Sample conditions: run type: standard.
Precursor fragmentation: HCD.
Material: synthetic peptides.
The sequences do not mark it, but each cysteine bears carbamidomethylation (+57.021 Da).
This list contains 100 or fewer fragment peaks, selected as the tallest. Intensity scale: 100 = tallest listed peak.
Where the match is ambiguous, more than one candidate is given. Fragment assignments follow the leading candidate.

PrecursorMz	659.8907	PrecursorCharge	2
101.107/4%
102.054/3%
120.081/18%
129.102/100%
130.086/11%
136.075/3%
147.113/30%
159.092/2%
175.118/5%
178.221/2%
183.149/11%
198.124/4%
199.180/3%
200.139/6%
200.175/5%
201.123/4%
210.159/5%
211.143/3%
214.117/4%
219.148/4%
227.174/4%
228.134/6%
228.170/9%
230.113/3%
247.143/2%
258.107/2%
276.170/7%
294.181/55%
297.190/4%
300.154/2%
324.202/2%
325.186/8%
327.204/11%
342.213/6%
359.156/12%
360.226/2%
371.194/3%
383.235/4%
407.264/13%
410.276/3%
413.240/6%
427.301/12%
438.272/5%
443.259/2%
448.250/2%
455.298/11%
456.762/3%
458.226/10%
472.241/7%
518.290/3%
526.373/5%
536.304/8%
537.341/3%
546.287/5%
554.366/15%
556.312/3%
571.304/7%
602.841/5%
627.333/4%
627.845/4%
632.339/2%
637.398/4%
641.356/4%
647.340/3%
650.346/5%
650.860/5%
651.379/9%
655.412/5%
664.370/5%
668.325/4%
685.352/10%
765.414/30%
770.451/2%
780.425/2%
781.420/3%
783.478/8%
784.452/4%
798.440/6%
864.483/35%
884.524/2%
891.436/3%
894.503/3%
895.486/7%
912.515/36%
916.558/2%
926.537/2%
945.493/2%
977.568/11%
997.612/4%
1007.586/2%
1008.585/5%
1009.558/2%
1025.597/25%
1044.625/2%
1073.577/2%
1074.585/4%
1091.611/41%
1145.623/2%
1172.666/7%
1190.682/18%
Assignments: 147.113 y1, 294.181 y2, 407.264 y3, 536.304 y4, 664.370 y5, 765.414 y6, 864.483 y7, 977.568 y8, 1091.611 y9, 1190.682 y10, 228.170 b2, 342.213 b3, 455.298 b4, 554.366 b5, 655.412 b6, 783.478 b7, 912.515 b8, 456.762 b8²⁺, 1025.597 b9, 1172.666 b10, 129.102 y1-H2O, 130.086 y1-NH3, 276.170 y2-H2O, 647.340 y5-NH3, 1074.585 y9-NH3, 210.159 b2-H2O, 211.143 b2-NH3, 324.202 b3-H2O, 325.186 b3-NH3, 438.272 b4-NH3, 537.341 b5-NH3, 637.398 b6-H2O, 383.235 b7-H2O²⁺, 894.503 b8-H2O, 895.486 b8-NH3, 448.250 b8-NH3²⁺, 1007.586 b9-H2O, 101.107 a1, 200.175 a2, 427.301 a4, 526.373 a5, 884.524 a8, 651.379 precursor-NH3²⁺, 200.139 int(NI-CO), 201.123 int(VT), 214.117 int(VN), 228.134 int(NI), 230.113 int(TQ), 258.107 int(QE), 327.204 int(VNI), 359.156 int(TQE), 371.194 int(QEI), 458.226 int(VTQE), 472.241 int(TQEI), 102.054 imm E, 120.081 imm F
Candidate: KVNIVTQEIFK (0.99)
Theoretical neutral mass: 1317.7656 Da